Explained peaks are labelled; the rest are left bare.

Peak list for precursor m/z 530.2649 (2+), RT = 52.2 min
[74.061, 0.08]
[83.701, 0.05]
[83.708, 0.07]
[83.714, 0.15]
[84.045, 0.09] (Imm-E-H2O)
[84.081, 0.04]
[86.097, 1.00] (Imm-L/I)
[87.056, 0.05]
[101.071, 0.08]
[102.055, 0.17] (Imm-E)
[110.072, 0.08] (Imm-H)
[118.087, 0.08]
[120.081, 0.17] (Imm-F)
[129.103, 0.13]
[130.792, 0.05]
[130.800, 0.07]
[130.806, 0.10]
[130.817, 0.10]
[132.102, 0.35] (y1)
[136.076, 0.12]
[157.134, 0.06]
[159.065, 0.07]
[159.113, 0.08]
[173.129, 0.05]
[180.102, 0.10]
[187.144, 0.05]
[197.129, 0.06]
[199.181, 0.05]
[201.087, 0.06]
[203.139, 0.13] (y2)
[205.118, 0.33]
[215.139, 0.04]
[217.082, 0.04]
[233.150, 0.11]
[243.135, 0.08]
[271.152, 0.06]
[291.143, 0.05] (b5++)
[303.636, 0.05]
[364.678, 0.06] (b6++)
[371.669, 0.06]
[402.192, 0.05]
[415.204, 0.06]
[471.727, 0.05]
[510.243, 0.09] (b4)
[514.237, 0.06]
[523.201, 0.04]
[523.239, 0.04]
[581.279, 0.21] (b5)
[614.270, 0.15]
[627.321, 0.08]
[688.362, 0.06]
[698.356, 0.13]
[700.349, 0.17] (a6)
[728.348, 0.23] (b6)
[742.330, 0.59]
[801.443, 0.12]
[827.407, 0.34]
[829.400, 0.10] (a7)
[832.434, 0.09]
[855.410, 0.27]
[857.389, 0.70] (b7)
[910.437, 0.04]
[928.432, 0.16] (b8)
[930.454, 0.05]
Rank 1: RHSEAFEAL
Confidence: 0.99
Modified residues: none | Calculated mass: 1058.5145 Da | Error: +0.7 ppm | Protein: Cytoskeleton-associated protein 4 (CKAP4, Q07065) | Location: 394-402 | Protein's organism: Homo sapiens | Order taken from the database: R1-E4

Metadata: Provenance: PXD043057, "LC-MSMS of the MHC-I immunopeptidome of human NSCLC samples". The material is from Homo sapiens. Conditions of this sample: material: lung tumor tissue; clinical group: non-small cell lung carcinoma; extract: MHC class I immunoprecipitation (W6/32), eluted peptides. The peptides went into the measurement without being digested by a protease. Instrument | orbitrap.